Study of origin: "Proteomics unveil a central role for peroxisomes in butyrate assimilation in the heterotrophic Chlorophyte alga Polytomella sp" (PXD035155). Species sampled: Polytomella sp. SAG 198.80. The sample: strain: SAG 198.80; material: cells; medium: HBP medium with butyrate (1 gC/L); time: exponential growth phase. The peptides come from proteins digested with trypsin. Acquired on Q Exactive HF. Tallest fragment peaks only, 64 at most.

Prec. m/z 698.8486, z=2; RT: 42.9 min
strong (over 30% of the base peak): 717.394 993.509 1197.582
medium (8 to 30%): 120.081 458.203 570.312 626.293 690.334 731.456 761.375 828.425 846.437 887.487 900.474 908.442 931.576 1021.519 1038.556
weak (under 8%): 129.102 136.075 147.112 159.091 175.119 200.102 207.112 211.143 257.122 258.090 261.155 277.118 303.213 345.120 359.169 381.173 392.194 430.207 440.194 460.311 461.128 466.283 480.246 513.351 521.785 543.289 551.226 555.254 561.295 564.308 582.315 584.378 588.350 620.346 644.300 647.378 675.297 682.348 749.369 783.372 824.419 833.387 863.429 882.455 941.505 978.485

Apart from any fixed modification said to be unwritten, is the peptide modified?
Yes - carbamidomethylation on C8.

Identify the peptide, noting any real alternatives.
AQGFFEPC[Carbamidomethyl]SLLK
Probability correct: 0.99

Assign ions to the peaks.
717.39: y6; 1197.58: y10; 993.51: y8; 828.43: y7-H2O; 846.44: y7; 690.33: parent-NH3(2+); 458.20: PC[Carbamidomethyl]SL internal; 120.08: Imm-F; 200.10: b2; 257.12: b3; 129.10: y1-H2O; 345.12: PC[Carbamidomethyl]S internal; 460.31: y4; 620.35: y5; 277.12: FE internal; 147.11: y1; 258.09: PC[Carbamidomethyl] internal

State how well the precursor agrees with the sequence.
Expected m/z 698.8501; deviation -2.2 ppm.

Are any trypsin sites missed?
No missed sites.

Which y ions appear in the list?
y1, y4, y5, y6, y7, y8 and y10.

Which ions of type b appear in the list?
b2 and b3.